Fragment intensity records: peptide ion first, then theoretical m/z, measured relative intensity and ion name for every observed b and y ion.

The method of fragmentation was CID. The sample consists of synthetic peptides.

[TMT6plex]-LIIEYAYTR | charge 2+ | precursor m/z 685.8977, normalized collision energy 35
276.17/2.00% = y2
343.25/73.00% = b1
439.23/5.00% = y3
456.34/48.00% = b2
458.23/10.00% = y7(2+)
510.27/6.00% = y4
514.77/3.00% = y8(2+)
569.42/28.00% = b3
673.33/58.01% = y5
698.46/58.98% = b4
802.37/25.00% = y6
861.53/28.00% = b5
915.46/60.99% = y7
932.57/48.00% = b6
1028.54/100.00% = y8
1095.63/21.00% = b7
1196.68/18.01% = b8

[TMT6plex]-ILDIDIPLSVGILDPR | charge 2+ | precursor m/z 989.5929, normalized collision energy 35
343.25/5.00% = b1
456.34/5.00% = b2
571.37/29.00% = b3
670.39/3.00% = y6
684.45/8.00% = b4
799.48/52.98% = b5
856.49/2.00% = y8
912.56/38.99% = b6
969.57/1.00% = y9
1066.63/21.00% = y10
1122.70/5.00% = b8
1179.71/23.00% = y11
1209.73/2.00% = b9
1294.74/6.00% = y12
1308.80/4.00% = b10
1365.82/2.00% = b11
1407.82/18.01% = y13
1478.90/2.00% = b12
1522.85/3.00% = y14
1591.99/3.00% = b13
1635.93/3.00% = y15
1707.01/100.00% = b14

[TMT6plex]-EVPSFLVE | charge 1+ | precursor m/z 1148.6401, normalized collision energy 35
359.21/13.00% = b1
458.28/40.99% = b2
555.33/2.00% = b3
642.37/9.00% = b4
691.37/11.00% = y6
789.43/37.99% = b5
790.43/8.00% = y7
902.52/79.00% = b6
1001.59/100.00% = b7

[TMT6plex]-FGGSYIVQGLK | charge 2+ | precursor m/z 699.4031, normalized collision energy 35
260.20/6.00% = y2
317.22/24.00% = y3
329.22/3.00% = y6(2+)
377.24/9.00% = b1
410.75/2.00% = y7(2+)
434.26/4.00% = b2
445.28/18.01% = y4
454.27/2.00% = y8(2+)
482.78/2.00% = y9(2+)
491.28/2.00% = b3
511.29/4.00% = y10(2+)
544.35/23.00% = y5
578.31/12.00% = b4
657.43/10.00% = y6
741.38/54.98% = b5
820.49/7.00% = y7
854.46/100.00% = b6
907.52/3.00% = y8
953.53/85.01% = b7
964.55/8.00% = y9
1021.57/17.00% = y10
1081.59/40.99% = b8
1138.61/32.01% = b9
1251.69/26.00% = b10

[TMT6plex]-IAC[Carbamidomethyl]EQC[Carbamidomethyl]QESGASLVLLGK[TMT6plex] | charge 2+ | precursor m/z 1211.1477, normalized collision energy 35
343.25/7.00% = b1
376.28/14.00% = y1
414.29/17.00% = b2
433.30/81.98% = y2
546.38/66.02% = y3
574.32/16.00% = b3
659.47/100.00% = y4
703.36/47.00% = b4
715.92/1.00% = y12(2+)
758.53/43.99% = y5
831.42/47.00% = b5
859.97/2.00% = y14(2+)
871.62/28.00% = y6
924.49/4.00% = y15(2+)
958.65/60.01% = y7
991.45/32.01% = b6
1004.51/1.00% = y16(2+)
1029.69/22.00% = y8
1040.02/5.00% = y17(2+)
1086.71/48.00% = y9
1119.51/50.98% = b7
1173.74/95.02% = y10
1248.56/72.02% = b8
1302.78/41.99% = y11
1335.59/43.99% = b9
1392.61/28.00% = b10
1430.84/24.00% = y12
1463.65/60.01% = b11
1550.68/32.01% = b12
1590.87/40.99% = y13
1663.76/36.01% = b13
1718.93/27.00% = y14
1762.83/100.00% = b14
1847.97/17.00% = y15
1875.91/56.98% = b15
1989.00/64.99% = b16

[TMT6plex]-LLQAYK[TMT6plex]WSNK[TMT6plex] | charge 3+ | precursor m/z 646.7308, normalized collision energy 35
188.64/3.00% = y1(2+)
343.25/31.01% = b1
376.28/20.00% = y1
456.34/23.00% = b2
490.32/18.99% = y2
560.85/20.00% = y5(2+)
577.35/38.99% = y3
584.40/25.00% = b3
588.38/73.00% = b6(2+)
642.38/6.00% = y6(2+)
655.43/12.00% = b4
677.90/18.01% = y7(2+)
681.42/28.00% = b7(2+)
724.94/24.00% = b8(2+)
741.93/50.00% = y8(2+)
763.43/37.99% = y4
781.96/34.01% = b9(2+)
798.47/100.00% = y9(2+)
818.50/9.00% = b5
1120.69/3.00% = y5
1175.76/1.00% = b6
1283.75/1.00% = y6
1354.79/1.00% = y7